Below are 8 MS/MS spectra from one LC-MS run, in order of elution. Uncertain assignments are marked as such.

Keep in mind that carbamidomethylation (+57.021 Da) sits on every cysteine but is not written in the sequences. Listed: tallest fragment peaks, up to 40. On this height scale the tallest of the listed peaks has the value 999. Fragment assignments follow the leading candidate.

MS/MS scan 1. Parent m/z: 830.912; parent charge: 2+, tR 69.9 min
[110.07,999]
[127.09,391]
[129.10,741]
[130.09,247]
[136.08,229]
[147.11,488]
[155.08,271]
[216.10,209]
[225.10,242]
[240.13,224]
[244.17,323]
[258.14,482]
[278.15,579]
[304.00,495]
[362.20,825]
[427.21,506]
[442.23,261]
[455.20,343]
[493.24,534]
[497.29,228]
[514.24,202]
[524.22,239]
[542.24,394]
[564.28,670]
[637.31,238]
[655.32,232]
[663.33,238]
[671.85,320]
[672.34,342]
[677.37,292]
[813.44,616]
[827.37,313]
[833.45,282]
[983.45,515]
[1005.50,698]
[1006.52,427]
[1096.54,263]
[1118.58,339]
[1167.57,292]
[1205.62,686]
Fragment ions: 147.11 = y1; 362.20 = y3; 493.24 = y4; 564.28 = y5; 677.37 = y6; 833.45 = y8; 1005.50 = y10; 1118.58 = y11; 1205.62 = y12; 671.85 = y13²⁺; 155.08 = b2; 455.20 = b4; 542.24 = b5; 655.32 = b6; 827.37 = b8; 983.45 = b10; 1096.54 = b11; 1167.57 = b12; 129.10 = y1-H2O; 130.09 = y1-NH3; 258.14 = y2-NH3; 663.33 = y13-NH3²⁺; 524.22 = b5-H2O; 637.31 = b6-H2O; 127.09 = a2; 427.21 = a4; 514.24 = a5; 216.10 = internal SQ; 225.10 = internal HS; 110.07 = immonium H; 136.08 = immonium Y; 672.34 = y13²⁺ iso1
Call: GPYHSIGDGVIAMSQK picked at isotope +1
Chance of being right: 99%

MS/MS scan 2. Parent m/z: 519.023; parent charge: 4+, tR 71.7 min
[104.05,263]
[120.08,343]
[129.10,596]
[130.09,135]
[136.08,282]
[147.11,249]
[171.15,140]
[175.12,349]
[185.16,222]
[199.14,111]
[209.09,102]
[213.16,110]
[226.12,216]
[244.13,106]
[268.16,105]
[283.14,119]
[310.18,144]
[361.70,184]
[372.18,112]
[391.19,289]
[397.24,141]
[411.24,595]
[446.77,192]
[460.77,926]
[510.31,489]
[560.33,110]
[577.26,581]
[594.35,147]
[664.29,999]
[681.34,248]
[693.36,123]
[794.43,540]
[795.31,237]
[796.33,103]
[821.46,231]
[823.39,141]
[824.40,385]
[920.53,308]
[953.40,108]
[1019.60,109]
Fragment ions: 175.12 = y1; 391.19 = y3; 577.26 = y5; 664.29 = y6; 953.40 = y9; 361.70 = b7²⁺; 821.46 = b8; 411.24 = b8²⁺; 920.53 = b9; 460.77 = b9²⁺; 1019.60 = b10; 510.31 = b10²⁺; 594.35 = b12-H2O²⁺; 171.15 = internal VV-CO; 185.16 = internal LV-CO; 199.14 = internal VV; 213.16 = internal LV; 104.05 = immonium M
Call: KAQGHSLVVVVSAMSGETDR picked at isotope +2
Chance of being right: 90%

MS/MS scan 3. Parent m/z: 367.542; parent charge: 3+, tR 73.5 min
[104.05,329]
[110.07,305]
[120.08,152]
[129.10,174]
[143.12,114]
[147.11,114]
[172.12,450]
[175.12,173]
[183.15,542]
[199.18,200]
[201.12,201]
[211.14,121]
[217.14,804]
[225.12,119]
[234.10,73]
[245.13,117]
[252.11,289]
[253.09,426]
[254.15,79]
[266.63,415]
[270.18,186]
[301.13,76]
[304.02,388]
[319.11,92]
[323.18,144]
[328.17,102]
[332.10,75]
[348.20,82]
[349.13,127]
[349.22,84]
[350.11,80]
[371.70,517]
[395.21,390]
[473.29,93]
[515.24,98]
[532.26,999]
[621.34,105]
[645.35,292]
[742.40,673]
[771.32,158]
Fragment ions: 175.12 = y1; 395.21 = y3; 532.26 = y4; 266.63 = y4²⁺; 645.35 = y5; 323.18 = y5²⁺; 742.40 = y6; 371.70 = y6²⁺; 245.13 = b2; 515.24 = y4-NH3; 217.14 = a2; 183.15 = internal IP-CO; 211.14 = internal IP; 301.13 = internal HY; 104.05 = immonium M; 110.07 = immonium H
Call: MIIPIHYGR picked at isotope +1
Chance of being right: 99%

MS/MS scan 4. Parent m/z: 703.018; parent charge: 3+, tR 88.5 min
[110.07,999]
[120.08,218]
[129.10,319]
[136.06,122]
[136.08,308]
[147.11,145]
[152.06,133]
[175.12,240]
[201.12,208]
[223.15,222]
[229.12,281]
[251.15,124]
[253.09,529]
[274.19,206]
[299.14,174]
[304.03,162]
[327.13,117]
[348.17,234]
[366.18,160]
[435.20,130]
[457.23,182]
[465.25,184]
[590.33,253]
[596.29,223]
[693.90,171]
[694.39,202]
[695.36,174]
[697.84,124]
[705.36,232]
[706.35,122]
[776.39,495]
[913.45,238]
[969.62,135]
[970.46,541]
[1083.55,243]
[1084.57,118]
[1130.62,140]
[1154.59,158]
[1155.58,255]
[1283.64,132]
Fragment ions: 175.12 = y1; 590.33 = y5; 705.36 = y6; 776.39 = y7; 913.45 = y8; 457.23 = y8²⁺; 970.46 = y9; 1083.55 = y10; 1154.59 = y11; 1283.64 = y12; 706.35 = y13²⁺; 253.09 = b2; 366.18 = b3; 465.25 = b4; 596.29 = b5; 695.36 = b6; 697.84 = y13-NH3²⁺; 348.17 = b3-H2O; 201.12 = internal DL-CO; 229.12 = internal DL; 110.07 = immonium H
Call: HDLVMVQEALGHADLNTSR picked at isotope +1
Chance of being right: 99%

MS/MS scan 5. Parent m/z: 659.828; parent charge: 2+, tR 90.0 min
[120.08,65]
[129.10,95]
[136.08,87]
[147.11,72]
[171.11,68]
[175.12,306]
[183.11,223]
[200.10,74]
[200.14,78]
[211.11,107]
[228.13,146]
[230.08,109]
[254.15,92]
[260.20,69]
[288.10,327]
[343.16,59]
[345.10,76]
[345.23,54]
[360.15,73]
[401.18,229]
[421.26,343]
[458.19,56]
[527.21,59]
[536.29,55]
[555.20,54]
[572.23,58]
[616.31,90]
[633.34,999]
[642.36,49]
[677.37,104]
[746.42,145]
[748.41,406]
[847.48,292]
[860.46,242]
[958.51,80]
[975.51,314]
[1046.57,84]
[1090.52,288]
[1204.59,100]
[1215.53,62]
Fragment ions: 175.12 = y1; 421.26 = y3; 536.29 = y4; 633.34 = y5; 746.42 = y6; 860.46 = y7; 1090.52 = y9; 228.13 = b2; 343.16 = b3; 458.19 = b4; 572.23 = b5; 616.31 = y5-NH3; 211.11 = b2-NH3; 555.20 = b5-NH3; 200.14 = a2; 230.08 = internal ND; 345.10 = internal NDD; 360.15 = internal PDF; 120.08 = immonium F
Call: LNDDNLPDFVR picked at isotope +1
Chance of being right: 99%

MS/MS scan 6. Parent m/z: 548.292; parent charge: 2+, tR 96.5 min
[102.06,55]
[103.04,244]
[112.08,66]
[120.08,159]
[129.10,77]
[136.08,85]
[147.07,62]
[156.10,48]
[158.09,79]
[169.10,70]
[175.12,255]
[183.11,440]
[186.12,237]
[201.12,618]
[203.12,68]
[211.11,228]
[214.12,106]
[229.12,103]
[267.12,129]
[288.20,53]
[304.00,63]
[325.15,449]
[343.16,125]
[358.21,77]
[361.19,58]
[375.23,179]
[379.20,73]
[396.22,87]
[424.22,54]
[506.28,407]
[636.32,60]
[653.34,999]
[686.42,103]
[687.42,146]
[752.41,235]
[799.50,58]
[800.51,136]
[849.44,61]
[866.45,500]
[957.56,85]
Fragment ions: 175.12 = y1; 288.20 = y2; 375.23 = y3; 506.28 = y4; 653.34 = y5; 752.41 = y6; 866.45 = y7; 229.12 = b2; 343.16 = b3; 158.09 = y1-NH3; 358.21 = y3-NH3; 211.11 = b2-H2O; 325.15 = b3-H2O; 424.22 = b4-H2O; 102.06 = a1; 201.12 = a2; 186.12 = internal VN-CO; 214.12 = internal VN; 361.19 = internal NVF; 120.08 = immonium F
Call: EVNVFMSLR picked at isotope +1
Chance of being right: 90%

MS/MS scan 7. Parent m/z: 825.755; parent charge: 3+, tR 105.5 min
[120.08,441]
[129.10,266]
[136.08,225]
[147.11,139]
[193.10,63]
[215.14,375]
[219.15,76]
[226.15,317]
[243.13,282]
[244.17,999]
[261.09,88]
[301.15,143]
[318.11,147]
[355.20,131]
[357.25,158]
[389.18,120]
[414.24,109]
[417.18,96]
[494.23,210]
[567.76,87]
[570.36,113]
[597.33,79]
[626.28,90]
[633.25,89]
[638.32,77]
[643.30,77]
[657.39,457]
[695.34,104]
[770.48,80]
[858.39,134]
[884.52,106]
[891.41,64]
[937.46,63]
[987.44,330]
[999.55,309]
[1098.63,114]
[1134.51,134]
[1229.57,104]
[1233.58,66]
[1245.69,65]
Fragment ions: 147.11 = y1; 244.17 = y2; 357.25 = y3; 570.36 = y6; 657.39 = y7; 770.48 = y8; 884.52 = y9; 999.55 = y10; 1098.63 = y11; 1245.69 = y12; 243.13 = b2; 597.33 = b5; 937.46 = b9; 1229.57 = b11; 129.10 = y1-H2O; 226.15 = y2-H2O; 215.14 = a2; 301.15 = internal SGGV; 355.20 = internal EPK; 633.25 = internal PGEGYE; 120.08 = immonium F; 136.08 = immonium Y
Call: LEPKEPGEGYEFVN[Deamidated]NISGGVIPK picked at isotope +1
Chance of being right: 85%

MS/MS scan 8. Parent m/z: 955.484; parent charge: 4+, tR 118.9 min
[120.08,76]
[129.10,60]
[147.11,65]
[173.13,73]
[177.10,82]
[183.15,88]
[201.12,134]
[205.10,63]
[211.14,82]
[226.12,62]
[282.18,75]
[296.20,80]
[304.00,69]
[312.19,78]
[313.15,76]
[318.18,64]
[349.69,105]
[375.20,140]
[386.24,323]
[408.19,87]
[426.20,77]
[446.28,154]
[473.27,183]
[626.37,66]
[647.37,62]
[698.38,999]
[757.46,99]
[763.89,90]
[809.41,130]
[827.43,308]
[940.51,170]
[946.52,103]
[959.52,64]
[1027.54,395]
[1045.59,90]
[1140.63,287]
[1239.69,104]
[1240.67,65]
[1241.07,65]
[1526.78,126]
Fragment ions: 147.11 = y1; 386.24 = y4; 473.27 = y5; 698.38 = y7; 349.69 = y7²⁺; 827.43 = y8; 940.51 = y9; 1027.54 = y10; 1140.63 = y11; 1239.69 = y12; 205.10 = b2; 318.18 = b3; 375.20 = b4; 129.10 = y1-H2O; 201.12 = y2-NH3; 809.41 = y8-H2O; 626.37 = b7-H2O; 177.10 = a2; 226.12 = internal PQ; 313.15 = internal PQS; 120.08 = immonium F
Call: GFLGVGIQDINEDLKESYGDNSGAVVISLEPQSPAAK picked at isotope +1
Chance of being right: 75%
Alternatives: GFLGVGIQDINEDLKESYGDN[Deamidated]SGAVVISLEPQSPAAK (5%); GFLGVGIQDIN[Deamidated]EDLKESYGDNSGAVVISLEPQSPAAK (5%)

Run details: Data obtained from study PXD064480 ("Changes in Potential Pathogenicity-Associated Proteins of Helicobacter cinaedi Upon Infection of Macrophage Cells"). Material from Helicobacter cinaedi CCUG 18818 = ATCC BAA-847 was analysed. Sample details: strain: ATCC BAA-847. The proteins underwent trypsin digestion. Instrument | Q Exactive HF.